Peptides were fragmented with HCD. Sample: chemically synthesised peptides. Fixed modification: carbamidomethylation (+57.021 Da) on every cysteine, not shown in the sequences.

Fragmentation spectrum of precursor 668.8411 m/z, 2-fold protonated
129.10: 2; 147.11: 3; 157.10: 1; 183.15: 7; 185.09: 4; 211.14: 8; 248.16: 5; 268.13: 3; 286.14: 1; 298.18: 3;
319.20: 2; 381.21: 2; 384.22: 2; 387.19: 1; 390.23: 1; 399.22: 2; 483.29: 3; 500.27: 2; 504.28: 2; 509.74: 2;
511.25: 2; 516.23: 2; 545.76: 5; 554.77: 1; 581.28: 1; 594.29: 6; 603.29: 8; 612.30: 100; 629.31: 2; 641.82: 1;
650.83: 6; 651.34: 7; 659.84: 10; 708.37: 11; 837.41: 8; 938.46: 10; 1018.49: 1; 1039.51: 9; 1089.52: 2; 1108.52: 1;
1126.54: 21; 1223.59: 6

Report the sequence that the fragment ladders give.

The precursor sits at m/z 668.8411 with charge 2+, so the neutral mass is 1335.668 Da.

Reading the y ions from the C-terminus, with water plus a proton (19.018) as the start:
y1 147.11: +128.09 = K
y2 248.16: +101.05 = T
y3 319.20: +71.04 = A
y4 390.23: +71.03 = A
y5 504.28: +114.05 = N
y7 708.37: +204.09 = possibly F + G (order not shown)
y8 837.41: +129.04 = E
y9 938.46: +101.05 = T
y10 1039.51: +101.05 = T
y11 1126.54: +87.03 = S
y12 1223.59: +97.05 = P
Gap between the last y ion and the whole peptide (MH+): 113.08 = L/I

b ions read from the N-terminal end; the starting point is a proton (1.007):
b2 211.14: +210.13 = possibly L/I + P (order not shown)
b3 298.18: +87.04 = S
b4 399.22: +101.04 = T
b5 500.27: +101.05 = T
b6 629.31: +129.04 = E
b? 1018.49: +389.18 = an unassigned stretch
b? 1089.52: +71.03 = A
From the final b ion to the whole peptide (MH+ minus water): 229.14 = possibly K + T (order not shown)

From these steps alone: LPSTTE[gap 204.09]NAATK. Read L as L or I.

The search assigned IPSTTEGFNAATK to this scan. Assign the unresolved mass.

Gap 204.09 -> GF (204.090)
Whole peptide: calculated 1335.667 Da, measured 1335.668.

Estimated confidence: very strong
Assigned peaks: y1-H2O at 129.10, y1 at 147.11, int PS-CO at 157.10, a2 at 183.15, int PS at 185.09, b2 at 211.14, y2 at 248.16, int PST-H2O at 268.13, int PST at 286.14, b3 at 298.18, y3 at 319.20, b4-H2O at 381.21, int PSTT at 387.19, y4 at 390.23, b4 at 399.22, b5 at 500.27, y5 at 504.28, y10-H2O(2+) at 511.25, int PSTTE at 516.23, y11-H2O(2+) at 554.77, y12-H2O(2+) at 603.29, y12(2+) at 612.30, b6 at 629.31, precursor-H2O(2+) at 659.84, y7 at 708.37, y8 at 837.41, y9 at 938.46, b10 at 1018.49, y10 at 1039.51, b11 at 1089.52, y11-H2O at 1108.52, y11 at 1126.54, y12 at 1223.59